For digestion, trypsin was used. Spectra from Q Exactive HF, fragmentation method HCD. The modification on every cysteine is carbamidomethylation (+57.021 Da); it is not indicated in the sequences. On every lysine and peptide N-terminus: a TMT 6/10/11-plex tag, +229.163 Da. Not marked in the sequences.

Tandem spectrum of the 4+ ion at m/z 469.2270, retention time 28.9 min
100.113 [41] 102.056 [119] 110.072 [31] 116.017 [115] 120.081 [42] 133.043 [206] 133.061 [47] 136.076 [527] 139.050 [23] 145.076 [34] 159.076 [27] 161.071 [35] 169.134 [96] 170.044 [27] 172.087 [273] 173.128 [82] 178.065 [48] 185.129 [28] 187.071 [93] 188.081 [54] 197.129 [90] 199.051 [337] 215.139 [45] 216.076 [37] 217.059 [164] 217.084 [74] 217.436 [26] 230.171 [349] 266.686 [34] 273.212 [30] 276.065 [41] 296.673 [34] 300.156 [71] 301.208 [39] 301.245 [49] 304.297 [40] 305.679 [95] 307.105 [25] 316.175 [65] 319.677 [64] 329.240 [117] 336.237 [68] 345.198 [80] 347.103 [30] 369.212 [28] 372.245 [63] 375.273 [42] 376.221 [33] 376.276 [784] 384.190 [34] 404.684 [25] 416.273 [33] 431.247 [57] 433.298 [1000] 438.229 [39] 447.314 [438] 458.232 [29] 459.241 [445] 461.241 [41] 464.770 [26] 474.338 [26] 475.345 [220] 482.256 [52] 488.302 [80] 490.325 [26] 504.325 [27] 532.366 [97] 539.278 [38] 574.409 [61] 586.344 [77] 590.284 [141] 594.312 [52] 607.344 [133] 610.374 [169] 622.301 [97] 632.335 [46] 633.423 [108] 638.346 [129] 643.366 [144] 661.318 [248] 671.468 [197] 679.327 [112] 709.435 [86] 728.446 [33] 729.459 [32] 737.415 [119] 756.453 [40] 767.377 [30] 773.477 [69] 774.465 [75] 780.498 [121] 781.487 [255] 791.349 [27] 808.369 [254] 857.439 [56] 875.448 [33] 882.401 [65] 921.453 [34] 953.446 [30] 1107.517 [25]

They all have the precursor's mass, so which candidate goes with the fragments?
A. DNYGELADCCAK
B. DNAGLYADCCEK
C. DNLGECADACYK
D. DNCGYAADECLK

Pick A, DNYGELADCCAK. b and y ions with a match: 14 for A, 3 for B, 3 for C and 3 for D.

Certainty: 0.99
Matched peaks:
  376.276 y(1)
  136.076 immonium Y
  459.241 b(2)
  447.314 y(2)
  230.171 tag ion
  808.369 b(5)
  661.318 b(4)-H2O
  133.043 immonium C(cam)
  607.344 y(3)
  102.056 immonium E
  679.327 b(4)
  622.301 b(3)
  345.198 b(1)
  300.156 GEL internal
  882.401 y(5)
  431.247 a(2)
  594.312 a(3)
  921.453 b(6)
  384.190 y(4)²⁺
  767.377 y(4)
  347.103 ADC internal
  953.446 y(6)
  791.349 b(5)-NH3
  1107.517 b(8)